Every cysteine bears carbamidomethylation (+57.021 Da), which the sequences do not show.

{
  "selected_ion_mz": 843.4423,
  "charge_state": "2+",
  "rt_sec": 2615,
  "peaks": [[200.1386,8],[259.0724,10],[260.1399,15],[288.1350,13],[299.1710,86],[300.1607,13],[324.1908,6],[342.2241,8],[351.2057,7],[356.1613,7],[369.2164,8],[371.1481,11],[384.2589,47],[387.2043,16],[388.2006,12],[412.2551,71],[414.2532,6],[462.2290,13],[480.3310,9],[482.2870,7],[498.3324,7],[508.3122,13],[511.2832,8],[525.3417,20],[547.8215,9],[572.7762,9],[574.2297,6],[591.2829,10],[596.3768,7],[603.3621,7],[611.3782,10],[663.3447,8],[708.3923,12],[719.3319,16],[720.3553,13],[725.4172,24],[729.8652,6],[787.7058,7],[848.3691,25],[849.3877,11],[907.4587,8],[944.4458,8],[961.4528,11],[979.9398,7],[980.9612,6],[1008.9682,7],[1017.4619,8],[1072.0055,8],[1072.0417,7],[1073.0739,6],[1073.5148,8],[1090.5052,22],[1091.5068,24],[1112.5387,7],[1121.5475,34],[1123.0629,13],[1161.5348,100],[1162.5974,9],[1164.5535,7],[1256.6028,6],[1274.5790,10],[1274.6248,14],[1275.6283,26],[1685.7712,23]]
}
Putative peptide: AINIIAQ[+0.9840]LEQEESAR (confidence 99%)
Molecular formula: C71H120N20O27; Precursor mass error: +4.1 ppm; Matched intensity: 54%; Bonds covered: 9 of 14; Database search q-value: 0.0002; Observed mass: 1684.870 Da
Peak identities:
mz,ion
299.1710,b3
384.2589,a4
412.2551,b4
462.2290,y4
508.3122,b5-17
525.3417,b5
591.2829,y5
596.3768,b6
708.3923,b7-17
719.3319,y6
725.4172,b7
848.3691,y7
944.4458,y8-17
961.4528,y8
1090.5052,y9
1091.5068,y9 M+1
1161.5348,y10
1256.6028,y11-18
1274.6248,y11

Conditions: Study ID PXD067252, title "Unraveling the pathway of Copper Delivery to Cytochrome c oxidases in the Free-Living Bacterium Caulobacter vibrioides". The sample was taken from Caulobacter vibrioides NA1000. Protein cleavage by trypsin. MS used: timsTOF Pro.